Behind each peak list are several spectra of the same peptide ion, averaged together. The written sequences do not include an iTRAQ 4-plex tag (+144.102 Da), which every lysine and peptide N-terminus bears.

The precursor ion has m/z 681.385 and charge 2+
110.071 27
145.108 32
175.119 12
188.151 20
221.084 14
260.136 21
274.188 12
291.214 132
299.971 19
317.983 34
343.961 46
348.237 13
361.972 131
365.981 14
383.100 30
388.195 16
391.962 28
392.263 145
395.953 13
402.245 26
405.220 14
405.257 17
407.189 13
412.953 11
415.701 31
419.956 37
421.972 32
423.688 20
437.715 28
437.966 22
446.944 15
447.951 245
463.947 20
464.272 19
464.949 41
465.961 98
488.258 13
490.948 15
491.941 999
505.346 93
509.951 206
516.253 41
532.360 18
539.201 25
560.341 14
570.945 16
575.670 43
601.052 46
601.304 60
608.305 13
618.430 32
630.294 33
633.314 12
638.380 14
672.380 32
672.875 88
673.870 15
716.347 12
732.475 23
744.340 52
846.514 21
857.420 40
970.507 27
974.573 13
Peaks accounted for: 291.214 = y1 +K | 392.263 = y2 +T | 505.346 = y3 +I | 618.430 = y4 +I | 732.475 = y5 +N | 846.514 = y6 +N | 974.573 = y7 +Q | 260.136 = b1 +D | 388.195 = b2 +Q | 516.253 = b3 +Q | 630.294 = b4 +N | 744.340 = b5 +N | 857.420 = b6 +I | 970.507 = b7 +I | 274.188 = y1-NH3 | 488.258 = a3 | 716.347 = a5 | 672.380 = p-H2O^2 | 672.875 = p-NH3^2 | 145.108 = intact tag
Suggested sequence: DQQNNIITK [0.99]
Modified residues: only the fixed ones
Monoisotopic mass: 1360.7554 Da

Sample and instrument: The analysed material came from Plasmodium falciparum. Fragmentation mode: HCD.